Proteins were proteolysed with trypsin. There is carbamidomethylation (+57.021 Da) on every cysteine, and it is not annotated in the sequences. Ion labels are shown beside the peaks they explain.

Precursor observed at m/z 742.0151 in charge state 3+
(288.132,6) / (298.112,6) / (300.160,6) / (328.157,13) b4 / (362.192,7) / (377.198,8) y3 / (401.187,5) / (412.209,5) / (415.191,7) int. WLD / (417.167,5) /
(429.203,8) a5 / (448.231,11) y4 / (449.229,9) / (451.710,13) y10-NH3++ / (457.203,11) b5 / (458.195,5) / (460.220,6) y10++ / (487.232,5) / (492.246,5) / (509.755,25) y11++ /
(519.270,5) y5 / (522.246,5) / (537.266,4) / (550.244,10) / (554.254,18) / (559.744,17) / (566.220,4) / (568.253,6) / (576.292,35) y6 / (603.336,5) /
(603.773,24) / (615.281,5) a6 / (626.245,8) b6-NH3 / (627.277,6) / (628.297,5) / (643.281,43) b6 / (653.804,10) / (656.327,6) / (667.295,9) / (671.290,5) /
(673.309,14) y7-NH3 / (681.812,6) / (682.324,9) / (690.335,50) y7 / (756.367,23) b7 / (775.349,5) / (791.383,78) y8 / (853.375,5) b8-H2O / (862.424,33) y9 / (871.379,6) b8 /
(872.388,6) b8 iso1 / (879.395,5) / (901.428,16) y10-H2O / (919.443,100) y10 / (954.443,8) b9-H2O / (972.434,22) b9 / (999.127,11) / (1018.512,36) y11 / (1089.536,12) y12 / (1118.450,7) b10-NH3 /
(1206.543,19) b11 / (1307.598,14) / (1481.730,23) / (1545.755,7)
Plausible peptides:
#1 AAGQEWLDTYAVGATNGAATEK [0.99]
Elemental formula: C96H146N26O35
Matched intensity: 70%
Cleavages seen: 16 of 21
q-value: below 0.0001
Measured neutral mass: 2223.023 Da